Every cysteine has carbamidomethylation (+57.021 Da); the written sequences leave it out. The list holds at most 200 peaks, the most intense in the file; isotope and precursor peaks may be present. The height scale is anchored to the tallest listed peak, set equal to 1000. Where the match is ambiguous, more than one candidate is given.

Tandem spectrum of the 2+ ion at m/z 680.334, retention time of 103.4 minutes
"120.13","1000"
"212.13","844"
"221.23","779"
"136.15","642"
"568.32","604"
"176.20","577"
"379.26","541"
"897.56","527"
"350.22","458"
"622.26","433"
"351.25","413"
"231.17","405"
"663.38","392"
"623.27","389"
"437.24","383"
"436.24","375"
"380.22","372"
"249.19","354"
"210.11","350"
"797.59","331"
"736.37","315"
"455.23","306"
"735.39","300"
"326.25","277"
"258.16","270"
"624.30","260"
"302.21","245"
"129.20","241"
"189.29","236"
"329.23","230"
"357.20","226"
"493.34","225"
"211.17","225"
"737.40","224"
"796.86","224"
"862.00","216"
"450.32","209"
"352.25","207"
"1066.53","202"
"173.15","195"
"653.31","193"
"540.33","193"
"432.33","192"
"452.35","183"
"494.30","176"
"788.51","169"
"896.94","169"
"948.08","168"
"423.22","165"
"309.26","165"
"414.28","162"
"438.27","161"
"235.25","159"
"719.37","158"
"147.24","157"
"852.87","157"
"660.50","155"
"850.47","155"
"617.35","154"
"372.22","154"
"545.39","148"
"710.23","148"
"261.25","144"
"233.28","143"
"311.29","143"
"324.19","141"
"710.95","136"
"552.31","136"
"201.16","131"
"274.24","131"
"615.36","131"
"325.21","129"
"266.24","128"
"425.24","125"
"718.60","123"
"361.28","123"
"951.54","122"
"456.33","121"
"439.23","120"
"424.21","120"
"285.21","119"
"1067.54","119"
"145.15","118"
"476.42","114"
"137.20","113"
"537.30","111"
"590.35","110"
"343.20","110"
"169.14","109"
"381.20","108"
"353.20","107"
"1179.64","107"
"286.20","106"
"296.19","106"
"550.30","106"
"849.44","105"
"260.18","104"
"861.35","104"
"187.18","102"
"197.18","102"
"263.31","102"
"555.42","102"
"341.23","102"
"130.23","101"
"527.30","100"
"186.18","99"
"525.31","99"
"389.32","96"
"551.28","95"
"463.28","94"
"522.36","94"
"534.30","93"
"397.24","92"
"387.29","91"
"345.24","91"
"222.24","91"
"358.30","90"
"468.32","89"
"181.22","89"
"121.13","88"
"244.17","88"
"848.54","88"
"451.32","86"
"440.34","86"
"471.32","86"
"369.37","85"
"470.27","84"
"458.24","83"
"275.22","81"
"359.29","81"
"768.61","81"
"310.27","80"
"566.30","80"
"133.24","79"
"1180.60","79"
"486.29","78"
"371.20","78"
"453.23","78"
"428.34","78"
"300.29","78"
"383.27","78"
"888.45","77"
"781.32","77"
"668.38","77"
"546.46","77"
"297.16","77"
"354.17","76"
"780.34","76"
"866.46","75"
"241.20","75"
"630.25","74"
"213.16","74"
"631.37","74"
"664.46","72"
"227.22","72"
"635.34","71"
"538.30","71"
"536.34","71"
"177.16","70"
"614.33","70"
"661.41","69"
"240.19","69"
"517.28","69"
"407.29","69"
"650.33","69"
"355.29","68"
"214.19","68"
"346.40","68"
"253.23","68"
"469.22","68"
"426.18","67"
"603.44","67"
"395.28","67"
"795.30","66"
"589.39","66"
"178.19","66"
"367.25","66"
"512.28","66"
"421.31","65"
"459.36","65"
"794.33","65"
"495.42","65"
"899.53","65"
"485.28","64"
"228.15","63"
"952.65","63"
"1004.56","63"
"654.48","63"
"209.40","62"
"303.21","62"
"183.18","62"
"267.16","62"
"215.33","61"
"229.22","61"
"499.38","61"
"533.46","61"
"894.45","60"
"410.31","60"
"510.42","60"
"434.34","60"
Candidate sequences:
1. FLFGSALSEM(ox)NK (90%)
Intensity explained: 5%
Backbone bonds with an ion: 4 of 11
Observed mass: 1358.653 Da
Matched peaks: [(437.24, "a4"), (736.37, "b7"), (147.24, "y1"), (261.25, "y2 or b2"), (233.28, "a2"), (552.31, "b5"), (537.30, "y4"), (534.30, "b5-H2O")]

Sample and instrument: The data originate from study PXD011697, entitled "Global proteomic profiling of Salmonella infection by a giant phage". Taxonomy: Salmonella phage SPN3US. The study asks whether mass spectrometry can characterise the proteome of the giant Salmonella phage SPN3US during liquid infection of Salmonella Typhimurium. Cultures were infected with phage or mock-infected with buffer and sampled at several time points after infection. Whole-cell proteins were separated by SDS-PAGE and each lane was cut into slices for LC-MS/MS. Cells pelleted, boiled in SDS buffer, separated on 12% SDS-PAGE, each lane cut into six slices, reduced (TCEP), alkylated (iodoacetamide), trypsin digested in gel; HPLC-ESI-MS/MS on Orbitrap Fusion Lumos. Experimental condition: material: cells; medium: M9CA medium with glucose. Digestion protease: trypsin. Spectra were acquired on Orbitrap Fusion Lumos. The fragment scans are low resolution (about ±0.5 m/z).